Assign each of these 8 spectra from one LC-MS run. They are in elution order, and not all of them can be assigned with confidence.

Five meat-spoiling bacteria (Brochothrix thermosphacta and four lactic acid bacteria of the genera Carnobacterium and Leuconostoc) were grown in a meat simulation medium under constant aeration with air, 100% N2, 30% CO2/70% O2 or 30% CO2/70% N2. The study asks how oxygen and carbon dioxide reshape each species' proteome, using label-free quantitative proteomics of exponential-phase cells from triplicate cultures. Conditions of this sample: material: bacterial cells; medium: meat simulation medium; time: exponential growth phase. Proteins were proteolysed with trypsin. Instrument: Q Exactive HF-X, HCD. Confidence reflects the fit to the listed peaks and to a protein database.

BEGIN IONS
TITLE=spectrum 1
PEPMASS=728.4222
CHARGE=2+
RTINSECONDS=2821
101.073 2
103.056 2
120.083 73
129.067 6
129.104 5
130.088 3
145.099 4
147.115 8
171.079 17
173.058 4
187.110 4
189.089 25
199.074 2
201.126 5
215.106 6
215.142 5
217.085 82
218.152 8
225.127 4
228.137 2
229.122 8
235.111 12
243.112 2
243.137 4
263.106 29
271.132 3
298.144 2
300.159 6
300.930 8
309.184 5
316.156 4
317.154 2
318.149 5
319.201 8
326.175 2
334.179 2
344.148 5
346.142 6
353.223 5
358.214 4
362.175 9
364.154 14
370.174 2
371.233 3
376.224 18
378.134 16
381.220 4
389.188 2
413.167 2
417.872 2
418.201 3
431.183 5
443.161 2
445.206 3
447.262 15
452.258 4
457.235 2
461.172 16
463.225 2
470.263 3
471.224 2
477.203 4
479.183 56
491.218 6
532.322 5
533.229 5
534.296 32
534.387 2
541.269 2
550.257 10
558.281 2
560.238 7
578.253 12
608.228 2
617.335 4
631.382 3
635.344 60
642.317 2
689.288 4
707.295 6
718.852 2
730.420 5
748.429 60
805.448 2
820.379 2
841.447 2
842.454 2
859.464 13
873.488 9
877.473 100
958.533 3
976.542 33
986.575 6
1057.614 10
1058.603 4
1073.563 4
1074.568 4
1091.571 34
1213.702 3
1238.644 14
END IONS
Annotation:
- 147.115: y1 +K
- 532.322: y5
- 631.382: y6 +V
- 873.488: y8 +NQ
- 986.575: y9 +I
- 1057.614: y10 +A
- 1213.702: y12 +GV
- 243.137: b2 +EL
- 300.159: b3 +G
- 470.263: b5 +VA
- 129.104: y1-H2O
- 130.088: y1-NH3
- 371.233: y3-NH3
- 225.127: b2-H2O
- 381.220: b4-H2O
- 452.258: b5-H2O
- 215.142: a2
- 101.073: immonium Q
Proposed sequence: ELGVAINQVGSQIK
Estimated confidence: 0.90
Molecular formula: C63H110N18O21
Bond coverage: 8 of 13
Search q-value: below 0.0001
Likely also present: TDFDVELTSAGTAK (2+), giving b2 217.085, y2 218.152, y3 319.201, b3 364.154, y4 376.224, y5 447.262, b4 479.183, y6 534.296, b5 578.253, y7 635.344, b6 707.295, y8 748.429, b7 820.379, y9 877.473, y10 976.542, y11 1091.571, y12 1238.644

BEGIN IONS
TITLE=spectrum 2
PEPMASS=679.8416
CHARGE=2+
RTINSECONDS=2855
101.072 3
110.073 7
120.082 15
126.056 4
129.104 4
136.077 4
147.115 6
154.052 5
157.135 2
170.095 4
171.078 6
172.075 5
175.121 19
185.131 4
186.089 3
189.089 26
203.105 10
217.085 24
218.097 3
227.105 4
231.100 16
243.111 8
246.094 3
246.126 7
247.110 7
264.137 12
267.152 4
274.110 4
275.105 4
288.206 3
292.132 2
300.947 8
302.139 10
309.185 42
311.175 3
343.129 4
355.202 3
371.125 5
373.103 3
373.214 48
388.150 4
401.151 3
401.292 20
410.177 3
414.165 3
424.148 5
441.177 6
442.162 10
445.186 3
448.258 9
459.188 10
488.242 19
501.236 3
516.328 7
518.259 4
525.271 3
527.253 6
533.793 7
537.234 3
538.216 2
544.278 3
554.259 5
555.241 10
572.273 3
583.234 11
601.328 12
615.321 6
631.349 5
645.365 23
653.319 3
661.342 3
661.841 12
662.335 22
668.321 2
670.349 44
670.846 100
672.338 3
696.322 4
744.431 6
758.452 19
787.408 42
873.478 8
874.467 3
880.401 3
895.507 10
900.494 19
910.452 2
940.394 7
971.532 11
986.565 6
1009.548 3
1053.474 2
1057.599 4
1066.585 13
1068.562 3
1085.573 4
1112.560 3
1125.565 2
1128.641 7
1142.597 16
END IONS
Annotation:
- 147.115: y1 +K
- 373.214: y3 +PE
- 488.242: y4 +D
- 601.328: y5 +L
- 787.408: y6 +W
- 900.494: y7 +I
- 971.532: y8 +A
- 1085.573: y9 +N
- 1142.597: y10 +G
- 217.085: b2 +SE
- 274.110: b3 +G
- 388.150: b4 +N
- 459.188: b5 +A
- 572.273: b6 +I
- 129.104: y1-H2O
- 355.202: y3-H2O
- 1068.562: y9-NH3
- 1125.565: y10-NH3
- 371.125: b4-NH3
- 441.177: b5-H2O
- 442.162: b5-NH3
- 554.259: b6-H2O
- 555.241: b6-NH3
- 189.089: a2
- 544.278: a6
- 243.111: int GNA
Proposed sequence: SEGNAIWLDPEK
Estimated confidence: 0.99
Molecular formula: C60H91N15O21
Bond coverage: 9 of 11
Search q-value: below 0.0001
Likely also present: TEAALELIQQDK (2+), giving b2 231.100, b3 302.139, y4 518.259, y5 631.349, y6 744.431, y7 873.478, y8 986.565, y9 1057.599, y10 1128.641

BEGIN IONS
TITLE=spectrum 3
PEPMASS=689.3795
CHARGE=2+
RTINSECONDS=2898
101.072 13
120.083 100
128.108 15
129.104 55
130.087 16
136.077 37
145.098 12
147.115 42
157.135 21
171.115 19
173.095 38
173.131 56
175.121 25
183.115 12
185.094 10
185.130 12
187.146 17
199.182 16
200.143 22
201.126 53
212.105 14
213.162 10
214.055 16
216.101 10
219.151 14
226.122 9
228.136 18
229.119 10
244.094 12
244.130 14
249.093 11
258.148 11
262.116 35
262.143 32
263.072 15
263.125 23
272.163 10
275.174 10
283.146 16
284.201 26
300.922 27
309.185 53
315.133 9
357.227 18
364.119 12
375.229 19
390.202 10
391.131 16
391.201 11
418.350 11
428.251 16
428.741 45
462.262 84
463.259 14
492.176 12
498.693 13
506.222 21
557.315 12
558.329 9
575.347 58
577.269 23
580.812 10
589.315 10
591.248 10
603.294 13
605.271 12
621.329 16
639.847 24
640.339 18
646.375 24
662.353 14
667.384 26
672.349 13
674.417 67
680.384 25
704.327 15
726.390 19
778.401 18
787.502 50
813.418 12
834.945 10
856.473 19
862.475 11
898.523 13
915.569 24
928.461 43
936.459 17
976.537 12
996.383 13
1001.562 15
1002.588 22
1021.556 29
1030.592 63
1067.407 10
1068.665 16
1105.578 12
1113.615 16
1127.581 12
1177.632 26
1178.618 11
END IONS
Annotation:
- 147.115: y1 +K
- 262.143: y2 +D
- 375.229: y3 +L
- 462.262: y4 +S
- 575.347: y5 +I
- 674.417: y6 +V
- 787.502: y7 +I
- 915.569: y8 +Q
- 1030.592: y9 +D
- 1177.632: y10 +M[Oxidation]
- 589.315: y10^2
- 639.847: y11^2 +T
- 201.126: b2 +VT
- 591.248: b5 +M[Oxidation]DQ
- 129.104: y1-H2O
- 130.087: y1-NH3
- 244.130: y2-H2O
- 557.315: y10-CH4SO^2
- 183.115: b2-H2O
- 640.339: b6-CH4SO
- 173.131: a2
- 364.119: int TM[Oxidation]D
- 391.131: int M[Oxidation]DQ
- 101.072: immonium Q
Proposed sequence: VTM[Oxidation]DQIVISLDK
Estimated confidence: 0.99
Molecular formula: C59H104N14O21S
Bond coverage: 11 of 11
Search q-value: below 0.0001

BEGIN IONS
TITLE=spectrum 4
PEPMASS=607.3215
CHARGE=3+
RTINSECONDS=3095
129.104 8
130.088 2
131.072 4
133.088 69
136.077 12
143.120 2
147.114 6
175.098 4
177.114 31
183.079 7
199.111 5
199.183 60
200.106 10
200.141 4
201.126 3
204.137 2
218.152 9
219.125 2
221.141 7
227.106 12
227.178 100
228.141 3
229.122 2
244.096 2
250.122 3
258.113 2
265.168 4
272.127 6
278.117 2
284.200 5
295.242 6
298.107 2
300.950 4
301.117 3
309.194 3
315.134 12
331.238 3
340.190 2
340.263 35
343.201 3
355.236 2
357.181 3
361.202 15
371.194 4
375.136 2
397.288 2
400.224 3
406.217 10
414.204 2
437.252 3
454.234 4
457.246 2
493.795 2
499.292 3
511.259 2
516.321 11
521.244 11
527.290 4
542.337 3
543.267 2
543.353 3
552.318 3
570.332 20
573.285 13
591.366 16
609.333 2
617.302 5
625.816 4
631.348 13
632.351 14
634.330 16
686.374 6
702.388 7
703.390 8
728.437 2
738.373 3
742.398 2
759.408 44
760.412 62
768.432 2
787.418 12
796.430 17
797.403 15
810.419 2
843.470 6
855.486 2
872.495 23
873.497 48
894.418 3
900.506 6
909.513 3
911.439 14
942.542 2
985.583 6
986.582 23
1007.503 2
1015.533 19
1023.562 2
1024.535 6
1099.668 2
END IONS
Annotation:
- 147.114: y1 +K
- 218.152: y2 +A
- 175.098: y3^2 +M
- 406.217: y4 +G
- 521.244: y5 +D
- 634.330: y6 +L
- 797.403: y7 +Y
- 911.439: y8 +N
- 1024.535: y9 +I
- 625.816: y11^2 +PE
- 200.141: b2 +AK
- 400.224: b4 +AE
- 457.246: b5 +G
- 570.332: b6 +I
- 796.430: b8 +PE
- 909.513: b9 +I
- 1023.562: b10 +N
- 129.104: y1-H2O
- 130.088: y1-NH3
- 201.126: y2-NH3
- 617.302: y6-NH3
- 894.418: y8-NH3
- 1007.503: y9-NH3
- 552.318: b6-H2O
- 542.337: a6
- 768.432: a8
- 136.077: immonium Y
Proposed sequence: AKAEGIPEINYLDGMAK
Estimated confidence: 0.99
Molecular formula: C80H130N20O26S
Bond coverage: 13 of 16
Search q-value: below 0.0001
Likely also present: AQDLTLPDWR (2+), giving b2 200.106, b3 315.134, y2 361.202, y4 573.285, y5 686.374, y6 787.418, y7 900.506, y8 1015.533

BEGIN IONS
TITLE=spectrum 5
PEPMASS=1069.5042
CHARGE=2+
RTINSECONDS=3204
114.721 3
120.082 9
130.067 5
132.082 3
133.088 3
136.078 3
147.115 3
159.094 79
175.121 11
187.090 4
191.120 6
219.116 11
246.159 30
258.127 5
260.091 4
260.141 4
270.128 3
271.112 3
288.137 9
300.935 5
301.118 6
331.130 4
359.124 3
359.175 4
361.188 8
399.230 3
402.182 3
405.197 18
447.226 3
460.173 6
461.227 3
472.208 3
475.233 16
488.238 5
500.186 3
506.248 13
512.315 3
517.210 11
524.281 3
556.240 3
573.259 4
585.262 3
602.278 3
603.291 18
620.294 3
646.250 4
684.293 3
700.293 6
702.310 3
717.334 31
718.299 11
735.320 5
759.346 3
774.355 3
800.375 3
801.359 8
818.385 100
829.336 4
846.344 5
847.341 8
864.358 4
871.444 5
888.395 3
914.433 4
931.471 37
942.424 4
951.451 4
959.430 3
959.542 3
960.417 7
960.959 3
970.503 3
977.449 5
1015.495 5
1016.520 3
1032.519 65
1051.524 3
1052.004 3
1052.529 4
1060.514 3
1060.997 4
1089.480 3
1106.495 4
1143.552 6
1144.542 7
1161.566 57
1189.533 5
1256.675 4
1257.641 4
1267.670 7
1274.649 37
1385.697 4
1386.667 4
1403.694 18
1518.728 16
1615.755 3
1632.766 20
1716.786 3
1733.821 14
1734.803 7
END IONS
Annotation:
- 175.121: y1 +R
- 246.159: y2 +A
- 361.188: y3 +D
- 475.233: y4 +N
- 603.291: y5 +Q
- 717.334: y6 +N
- 818.385: y7 +T
- 931.471: y8 +I
- 1032.519: y9 +T
- 1161.566: y10 +E
- 1274.649: y11 +L
- 1403.694: y12 +E
- 1518.728: y13 +D
- 1632.766: y14 +N
- 1733.821: y15 +T
- 219.116: b2 +FA
- 405.197: b3 +W
- 506.248: b4 +T
- 620.294: b5 +N
- 735.320: b6 +D
- 864.358: b7 +E
- 977.449: b8 +L
- 1106.495: b9 +E
- 800.375: y7-H2O
- 801.359: y7-NH3
- 1015.495: y9-NH3
- 1143.552: y10-H2O
- 1144.542: y10-NH3
- 1386.667: y12-NH3
- 1716.786: y15-NH3
- 951.451: y16-H2O^2
- 488.238: b4-H2O
- 602.278: b5-H2O
- 718.299: b6-NH3
- 847.341: b7-NH3
- 959.430: b8-H2O
- 960.417: b8-NH3
- 1189.533: b10-H2O
- 191.120: a2
- 1060.997: precursor-NH3^2
- 258.127: int AW
- 260.141: int WT-CO
- 270.128: int WT-H2O
- 288.137: int WT
- 301.118: int NDA
- 331.130: int TND
- 359.124: int NDE
- 359.175: int AWT
- 402.182: int WTN
- 460.173: int TNDE
- 472.208: int NDEL
- 517.210: int WTND
- 120.082: immonium F
- 159.094: immonium W
Proposed sequence: FAWTNDELETITNQNDAR
Estimated confidence: 0.99
Molecular formula: C91H136N26O34
Bond coverage: 16 of 17
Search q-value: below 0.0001

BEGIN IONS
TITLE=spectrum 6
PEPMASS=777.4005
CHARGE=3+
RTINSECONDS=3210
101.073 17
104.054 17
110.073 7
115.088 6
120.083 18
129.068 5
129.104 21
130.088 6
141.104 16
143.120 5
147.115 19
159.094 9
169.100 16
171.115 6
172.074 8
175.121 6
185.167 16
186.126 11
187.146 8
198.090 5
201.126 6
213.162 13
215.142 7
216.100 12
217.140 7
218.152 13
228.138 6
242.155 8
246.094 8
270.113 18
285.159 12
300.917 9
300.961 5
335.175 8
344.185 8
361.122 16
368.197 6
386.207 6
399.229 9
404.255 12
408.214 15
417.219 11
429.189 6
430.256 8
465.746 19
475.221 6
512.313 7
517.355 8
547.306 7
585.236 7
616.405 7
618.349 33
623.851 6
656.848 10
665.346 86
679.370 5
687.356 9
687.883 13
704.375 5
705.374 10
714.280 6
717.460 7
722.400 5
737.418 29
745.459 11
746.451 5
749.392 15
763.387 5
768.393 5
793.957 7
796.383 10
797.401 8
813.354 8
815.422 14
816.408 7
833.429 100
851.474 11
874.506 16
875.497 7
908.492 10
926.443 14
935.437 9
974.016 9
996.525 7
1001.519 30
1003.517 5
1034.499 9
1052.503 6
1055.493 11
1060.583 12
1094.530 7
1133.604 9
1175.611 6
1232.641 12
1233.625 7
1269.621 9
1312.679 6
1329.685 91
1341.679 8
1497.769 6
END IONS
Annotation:
- 147.115: y1 +K
- 218.152: y2 +A
- 404.255: y4 +SV
- 616.405: y6 +VL
- 745.459: y7 +E
- 874.506: y8 +E
- 1060.583: y9 +W
- 1175.611: y10 +D
- 1232.641: y11 +G
- 1329.685: y12 +P
- 665.346: y12^2
- 1497.769: y14 +PA
- 749.392: y14^2
- 430.256: b4
- 705.374: b7 +STS
- 833.429: b8 +Q
- 417.219: b8^2
- 465.746: b9^2 +P
- 1001.519: b10 +A
- 129.104: y1-H2O
- 130.088: y1-NH3
- 201.126: y2-NH3
- 687.356: b7-H2O
- 344.185: b7-H2O^2
- 815.422: b8-H2O
- 816.408: b8-NH3
- 408.214: b8-H2O^2
- 141.104: int PA-CO
- 143.120: int VA-CO
- 169.100: int PA
- 171.115: int VA
- 185.167: int VL-CO
- 198.090: int SQ-H2O
- 213.162: int VL
- 216.100: int SQ
- 270.113: int PGD
- 585.236: int PGDWE
- 714.280: int PGDWEE
- 101.073: immonium Q
- 104.054: immonium M
- 159.094: immonium W
Proposed sequence: KMVASTSQPAPGDWEEVLSVAK
Estimated confidence: 0.90
Molecular formula: C102H164N26O34S
Bond coverage: 14 of 21
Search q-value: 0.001

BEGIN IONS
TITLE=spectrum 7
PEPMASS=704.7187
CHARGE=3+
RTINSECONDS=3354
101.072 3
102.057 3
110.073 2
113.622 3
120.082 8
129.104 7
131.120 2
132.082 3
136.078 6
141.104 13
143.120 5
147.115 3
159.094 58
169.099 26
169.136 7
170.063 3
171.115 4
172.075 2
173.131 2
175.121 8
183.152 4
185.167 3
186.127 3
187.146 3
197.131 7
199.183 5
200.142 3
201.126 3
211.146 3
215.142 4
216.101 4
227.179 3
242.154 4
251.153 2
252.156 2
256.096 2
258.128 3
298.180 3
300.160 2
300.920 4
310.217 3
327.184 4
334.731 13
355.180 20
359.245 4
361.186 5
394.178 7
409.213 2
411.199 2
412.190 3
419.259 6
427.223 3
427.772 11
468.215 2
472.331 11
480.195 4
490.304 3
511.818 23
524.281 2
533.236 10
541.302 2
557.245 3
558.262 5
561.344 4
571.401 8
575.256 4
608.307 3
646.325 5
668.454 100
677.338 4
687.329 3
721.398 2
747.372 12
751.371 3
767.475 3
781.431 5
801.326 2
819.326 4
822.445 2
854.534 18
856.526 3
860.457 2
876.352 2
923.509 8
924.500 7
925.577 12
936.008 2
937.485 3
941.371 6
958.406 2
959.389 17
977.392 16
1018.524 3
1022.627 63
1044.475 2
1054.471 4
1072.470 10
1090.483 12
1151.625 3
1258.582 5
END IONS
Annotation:
- 175.121: y1 +R
- 361.186: y3 +GE
- 533.236: y5 +GD
- 646.325: y6 +I
- 747.372: y7 +T
- 860.457: y8 +I
- 1018.524: y10 +GT
- 227.179: b2 +LL
- 541.302: b5 +QGE
- 767.475: b7 +LL
- 1151.625: b11
- 524.281: b5-NH3
- 199.183: a2
- 101.072: immonium Q
- 102.057: immonium E
Proposed sequence: LLQGELLPTEGTITIGDGER
Estimated confidence: 0.90
Molecular formula: C91H154N24O33
Bond coverage: 11 of 19
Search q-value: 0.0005

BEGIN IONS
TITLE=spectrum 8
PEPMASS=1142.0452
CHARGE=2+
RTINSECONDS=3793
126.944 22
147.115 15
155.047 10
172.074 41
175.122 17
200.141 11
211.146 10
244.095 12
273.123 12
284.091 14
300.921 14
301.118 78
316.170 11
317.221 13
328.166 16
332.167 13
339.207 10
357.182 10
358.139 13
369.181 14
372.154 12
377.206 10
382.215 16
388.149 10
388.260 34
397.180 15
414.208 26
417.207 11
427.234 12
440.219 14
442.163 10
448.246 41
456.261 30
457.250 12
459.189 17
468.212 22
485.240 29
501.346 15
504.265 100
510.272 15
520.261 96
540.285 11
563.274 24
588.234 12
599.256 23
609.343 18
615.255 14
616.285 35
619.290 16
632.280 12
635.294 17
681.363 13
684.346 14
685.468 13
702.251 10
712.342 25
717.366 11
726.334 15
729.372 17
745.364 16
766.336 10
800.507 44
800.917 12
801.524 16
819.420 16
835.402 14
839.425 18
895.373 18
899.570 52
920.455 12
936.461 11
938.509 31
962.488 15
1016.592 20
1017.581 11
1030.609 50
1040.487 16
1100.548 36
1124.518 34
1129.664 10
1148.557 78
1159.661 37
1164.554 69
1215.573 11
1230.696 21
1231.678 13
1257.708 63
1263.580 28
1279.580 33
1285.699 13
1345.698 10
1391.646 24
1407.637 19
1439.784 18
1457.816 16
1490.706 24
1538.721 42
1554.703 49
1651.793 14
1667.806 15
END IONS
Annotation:
- 175.122: y1 +R
- 520.261: y4 +PTM[Oxidation]
- 635.294: y5 +D
- 835.402: y7 +SL
- 936.461: y8 +T
- 1164.554: y10 +PM
- 1279.580: y11 +D
- 1407.637: y12 +Q
- 1554.703: y13 +F
- 1667.806: y14 +I
- 172.074: b2 +GN
- 301.118: b3 +E
- 414.208: b4 +I
- 485.240: b5 +A
- 616.285: b6 +M
- 729.372: b7 +I
- 456.261: y4-CH4SO
- 1100.548: y10-CH4SO
- 1490.706: y13-CH4SO
- 155.047: b2-NH3
- 284.091: b3-NH3
- 397.180: b4-NH3
- 468.212: b5-NH3
- 599.256: b6-NH3
- 712.342: b7-NH3
- 273.123: a3
- 457.250: a5
- 316.170: int IAM
- 357.182: int NEI
- 417.207: int TSLD
Proposed sequence: GNEIAMIFQDPMTSLDPTM[Oxidation]R
Estimated confidence: 0.50
Also possible: GNEIAMIFQDPM[Oxidation]TSLDPTMR, probability 0.30; GNEIAM[Oxidation]IFQDPMTSLDPTMR, probability 0.15